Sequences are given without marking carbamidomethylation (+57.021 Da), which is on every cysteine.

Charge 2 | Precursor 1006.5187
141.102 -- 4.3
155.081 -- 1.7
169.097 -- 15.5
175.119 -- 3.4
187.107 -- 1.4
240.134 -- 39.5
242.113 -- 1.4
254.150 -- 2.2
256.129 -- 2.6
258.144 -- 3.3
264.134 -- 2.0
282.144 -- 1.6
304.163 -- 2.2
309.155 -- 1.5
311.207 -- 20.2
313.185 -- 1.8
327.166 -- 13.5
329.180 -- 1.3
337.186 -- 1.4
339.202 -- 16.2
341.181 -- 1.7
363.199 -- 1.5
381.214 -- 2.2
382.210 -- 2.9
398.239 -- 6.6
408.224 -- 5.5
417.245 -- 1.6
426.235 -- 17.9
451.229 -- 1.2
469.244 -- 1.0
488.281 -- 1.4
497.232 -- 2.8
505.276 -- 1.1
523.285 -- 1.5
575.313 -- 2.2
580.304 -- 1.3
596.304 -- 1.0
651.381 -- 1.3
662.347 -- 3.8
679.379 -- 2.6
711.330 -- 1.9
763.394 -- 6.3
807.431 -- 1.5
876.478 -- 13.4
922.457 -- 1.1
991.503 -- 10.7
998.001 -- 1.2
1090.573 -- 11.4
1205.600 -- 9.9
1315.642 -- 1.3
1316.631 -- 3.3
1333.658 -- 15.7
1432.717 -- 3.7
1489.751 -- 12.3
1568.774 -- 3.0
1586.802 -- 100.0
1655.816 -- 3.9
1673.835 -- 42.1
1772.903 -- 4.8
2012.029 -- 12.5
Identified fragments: {"1586.802": "y15", "1673.835": "y16", "240.134": "b3", "311.207": "a4", "426.235": "b5", "339.202": "b4", "1333.658": "y12", "169.097": "b2", "876.478": "y8", "2012.029": "prec", "1489.751": "y14", "1090.573": "y10", "991.503": "y9", "1205.600": "y11", "398.239": "a5", "763.394": "y7", "408.224": "b5-H2O", "1772.903": "y17", "141.102": "a2", "1655.816": "y16-H2O", "662.347": "y6", "1432.717": "y13", "175.119": "y1", "258.144": "int AVS", "1316.631": "y12-NH3", "382.210": "int PGVQ", "497.232": "int PGVQD", "679.379": "b8", "575.313": "y5", "254.150": "int PGV", "304.163": "y2", "155.081": "int PG", "341.181": "int VSPG", "417.245": "y3", "523.285": "b6", "807.431": "b9", "187.107": "int VS", "488.281": "y4", "242.113": "int SPG", "1315.642": "y12-H2O", "329.180": "int AAVS", "651.381": "a8", "580.304": "b7", "998.001": "prec-NH3(2+)", "505.276": "b6-H2O", "922.457": "b10", "596.304": "int PGVQDV"}
Hits: {"PAAVSPGVQDVDLTSSAIER": "very strong"}
Mods: none
Elemental formula: C85H142N24O32
Theoretical neutral mass: 2011.0222 Da
Share of listed intensity explained: 92%
Termini: one end was not made by the enzyme

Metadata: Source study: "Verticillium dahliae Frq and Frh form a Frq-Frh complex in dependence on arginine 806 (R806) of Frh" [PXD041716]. This one is from Verticillium dahliae JR2. Recorded for this sample: strain: JR2; material: mycelium; medium: simulated xylem medium; time: 2 days; extract: GFP pull-down eluate. Digest: trypsin. Mass spectrometer: Q Exactive HF. Fragment m/z values are singly charged equivalents where a charge could be assigned, and as recorded otherwise.